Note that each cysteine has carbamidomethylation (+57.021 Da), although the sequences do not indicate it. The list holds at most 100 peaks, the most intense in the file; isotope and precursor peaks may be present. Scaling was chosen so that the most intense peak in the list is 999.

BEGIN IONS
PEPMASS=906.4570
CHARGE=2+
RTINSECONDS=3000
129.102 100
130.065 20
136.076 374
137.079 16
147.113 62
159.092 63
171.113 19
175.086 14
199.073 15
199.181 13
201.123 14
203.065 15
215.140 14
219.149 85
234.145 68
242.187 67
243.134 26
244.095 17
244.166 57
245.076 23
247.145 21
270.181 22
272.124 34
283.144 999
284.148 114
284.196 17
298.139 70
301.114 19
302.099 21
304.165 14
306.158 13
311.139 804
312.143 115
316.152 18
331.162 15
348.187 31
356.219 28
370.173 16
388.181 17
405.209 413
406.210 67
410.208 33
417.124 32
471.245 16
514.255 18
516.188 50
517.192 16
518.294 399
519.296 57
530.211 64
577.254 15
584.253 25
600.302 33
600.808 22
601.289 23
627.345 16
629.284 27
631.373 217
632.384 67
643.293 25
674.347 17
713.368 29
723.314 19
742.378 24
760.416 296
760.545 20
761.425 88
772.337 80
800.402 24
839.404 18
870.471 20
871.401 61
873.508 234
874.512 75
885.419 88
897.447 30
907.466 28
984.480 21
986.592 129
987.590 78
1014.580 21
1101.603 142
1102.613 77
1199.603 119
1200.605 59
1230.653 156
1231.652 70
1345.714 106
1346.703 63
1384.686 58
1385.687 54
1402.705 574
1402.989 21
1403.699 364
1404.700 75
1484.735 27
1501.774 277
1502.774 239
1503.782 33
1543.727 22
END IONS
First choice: YFVGDEDLLEIIGNSK
Chance of being right: 0.99
PTMs: none
Chemical formula: C82H126N18O28
Matched intensity: 79%
Protein match: Cytoplasmic dynein 1 heavy chain 1 (DYNC1H1, Q14204)
Species: Homo sapiens
Residues the ladder does not order: Y1-F2, G4-D5, E6-D7
Fragment ions: y1-H2O (129.10), immonium Y (136.08), immonium Y+i (137.08), y1 (147.11), internal IG (171.11), internal LE-CO (215.14), internal FV-CO (219.15), y2 (234.15), internal LE (243.13), internal DE (245.08), internal FV (247.15), internal VGD (272.12), a2 (283.14), a2+i (284.15), internal IIG (284.20), internal GDE (302.10), internal FVG (304.17), b2 (311.14), b2+i (312.14), y3-NH3 (331.16), y3 (348.19), internal LLE (356.22), y4-NH3 (388.18), y4 (405.21), y4+i (406.21), b3 (410.21), internal GDED (417.12), internal EDLL (471.25), y5 (518.29), y5+i (519.30), y6 (631.37), y14-H2O^2 (742.38), y7 (760.42), y7+i (761.43), y8 (873.51), y8+i (874.51), precursor-H2O^2 (897.45), y9 (986.59), y9+i (987.59), y11 (1230.65), y11+i (1231.65), y13-H2O (1384.69), y13-H2O+i (1385.69), y13 (1402.71), y13+i (1403.70), y13+2i (1404.70), y14-NH3 (1484.74), y14 (1501.77), y14+i (1502.77), y14+2i (1503.78)

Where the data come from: Sample species: Homo sapiens. Experimental condition: run type: fraction series; strain: Hep3B; material: cells; health: hepatocellular carcinoma; method: Q Exactive, data-dependent LC-MS/MS; fraction: fraction 9. How were the ions fragmented? By HCD.